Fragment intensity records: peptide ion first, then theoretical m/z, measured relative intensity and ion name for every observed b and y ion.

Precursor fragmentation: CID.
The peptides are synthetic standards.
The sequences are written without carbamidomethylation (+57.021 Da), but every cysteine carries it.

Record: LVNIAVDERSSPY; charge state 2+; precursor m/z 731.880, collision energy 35
279.13|41 "y2"
327.20|8 "b3"
366.17|5 "y3"
440.29|7 "b4"
453.20|2 "y4"
511.32|12 "b5"
512.24|3 "y9^2"
592.82|3 "b11^2"
609.30|8 "y5"
610.39|15 "b6"
625.80|11 "y11^2"
641.34|24 "b12^2"
675.34|2 "y12^2"
738.34|6 "y6"
853.37|29 "y7"
854.46|10 "b8"
952.44|27 "y8"
1010.56|9 "b9"
1023.47|36 "y9"
1097.59|10 "b10"
1136.56|5 "y10"
1184.63|100 "b11"
1250.60|6 "y11"
1281.68|1 "b12"

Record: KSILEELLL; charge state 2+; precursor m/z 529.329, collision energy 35
245.19|12 "y2"
329.22|2 "b3"
358.27|2 "y3"
407.24|8 "b7^2"
442.30|9 "b4"
463.78|59 "b8^2"
487.31|12 "y4"
571.34|15 "b5"
616.36|5 "y5"
700.39|7 "b6"
729.44|3 "y6"
813.47|50 "b7"
926.56|100 "b8"
929.56|2 "y8"

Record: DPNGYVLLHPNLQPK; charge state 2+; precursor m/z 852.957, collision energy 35
372.22|3 "y3"
384.15|2 "b4"
485.31|2 "y4"
530.32|2 "y9^2"
547.21|5 "b5"
579.85|1 "y10^2"
599.35|2 "y5"
646.28|7 "b6"
661.39|2 "y11^2"
689.90|6 "y12^2"
696.40|30 "y6"
731.38|2 "b13^2"
746.92|14 "y13^2"
759.37|9 "b7"
779.90|2 "b14^2"
795.44|100 "y14^2"
833.46|30 "y7"
872.45|12 "b8"
946.55|15 "y8"
1009.51|19 "b9"
1059.63|19 "y9"
1158.70|12 "y10"
1321.76|2 "y11"
1333.69|3 "b12"
1378.78|3 "y12"
1461.75|12 "b13"

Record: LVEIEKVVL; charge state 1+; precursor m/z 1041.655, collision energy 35
342.20|2 "b3"
455.29|3 "b4"
458.33|2 "y4"
584.33|11 "b5"
587.38|2 "y5"
700.46|1 "y6"
712.42|12 "b6"
811.49|91 "b7"
829.50|1 "y7"
910.56|100 "b8"
928.57|2 "y8"

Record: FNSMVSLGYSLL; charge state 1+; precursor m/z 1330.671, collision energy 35
480.19|4 "b4"
495.28|1 "y4"
552.30|2 "y5"
579.26|9 "b5"
665.39|6 "y6"
666.29|3 "b6"
752.42|11 "y7"
779.38|21 "b7"
836.40|8 "b8"
851.49|4 "y8"
982.53|48 "y9"
999.46|70 "b9"
1069.56|24 "y10"
1086.49|46 "b10"
1183.60|8 "y11"
1199.58|100 "b11"

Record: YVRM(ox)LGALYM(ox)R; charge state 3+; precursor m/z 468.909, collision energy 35
175.12|2 "y1"
243.11|8 "y3^2"
263.14|7 "b2"
283.64|1 "b4^2"
299.65|30 "y4^2"
322.15|13 "y2"
335.17|9 "y5^2"
340.18|8 "b5^2"
363.68|4 "y6^2"
368.69|20 "b6^2"
404.21|31 "b7^2"
419.24|2 "b3"
420.23|1 "y7^2"
460.75|39 "b8^2"
485.22|100 "y3"
542.29|6 "b9^2"
566.28|2 "b4"
571.79|58 "y9^2"
598.30|45 "y4"
615.80|2 "b10^2"
621.33|5 "y10^2"
669.34|24 "y5"
679.36|5 "b5"
726.36|12 "y6"
736.38|7 "b6"
807.42|27 "b7"
920.50|3 "b8"

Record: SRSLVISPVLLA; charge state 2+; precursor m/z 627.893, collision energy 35
203.14|3 "y2"
316.22|2 "y3"
470.28|4 "b9^2"
512.34|11 "y5"
526.83|76 "b10^2"
543.32|4 "b5"
583.37|100 "b11^2"
599.38|15 "y6"
656.41|20 "b6"
712.46|2 "y7"
743.44|11 "b7"
811.53|1 "y8"
939.56|12 "b9"
1052.65|39 "b10"